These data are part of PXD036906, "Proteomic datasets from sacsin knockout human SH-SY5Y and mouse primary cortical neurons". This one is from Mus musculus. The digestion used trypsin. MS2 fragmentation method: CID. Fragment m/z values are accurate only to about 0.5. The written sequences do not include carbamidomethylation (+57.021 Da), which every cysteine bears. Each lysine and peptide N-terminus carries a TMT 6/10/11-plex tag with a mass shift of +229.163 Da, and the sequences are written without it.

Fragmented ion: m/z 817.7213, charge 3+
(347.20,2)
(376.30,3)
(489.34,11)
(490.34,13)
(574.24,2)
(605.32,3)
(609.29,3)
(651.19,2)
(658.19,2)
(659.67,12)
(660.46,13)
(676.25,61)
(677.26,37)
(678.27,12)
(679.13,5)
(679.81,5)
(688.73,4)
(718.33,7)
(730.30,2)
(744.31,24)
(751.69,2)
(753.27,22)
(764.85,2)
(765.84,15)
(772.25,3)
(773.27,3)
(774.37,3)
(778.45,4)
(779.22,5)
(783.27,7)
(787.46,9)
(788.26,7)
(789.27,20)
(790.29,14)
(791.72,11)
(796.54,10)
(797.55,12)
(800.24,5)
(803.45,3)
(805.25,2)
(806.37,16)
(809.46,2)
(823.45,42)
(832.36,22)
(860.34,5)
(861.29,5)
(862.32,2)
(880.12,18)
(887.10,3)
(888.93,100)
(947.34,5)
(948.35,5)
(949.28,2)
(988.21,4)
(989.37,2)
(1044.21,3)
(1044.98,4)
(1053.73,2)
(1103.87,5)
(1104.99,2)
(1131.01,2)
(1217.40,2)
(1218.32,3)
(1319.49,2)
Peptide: LQDDADTDNTGESALPTMTAR
ID confidence: 0.99
Close rivals: none close
Modified residues: only the fixed ones
Molecular formula: C96[13C]4H164N27[15N]O41S
Error: -0.5 ppm
Protein match: A-type voltage-gated potassium channel KCND2 (Kcnd2, Q9Z0V2)
Location: 148-168
Precursor neutral mass: 2450.142 Da
Order not fixed by the main ion series: L1-T10, G11-E12, P16-M18, T19-R21
Annotation: {"347.20": "y3", "676.25": "y6", "789.27": "y7", "860.34": "y8", "659.67": "b10^2+", "753.27": "b12^2+", "796.54": "b13^2+", "832.36": "b14^2+", "787.46": "b13-H2O^2+"}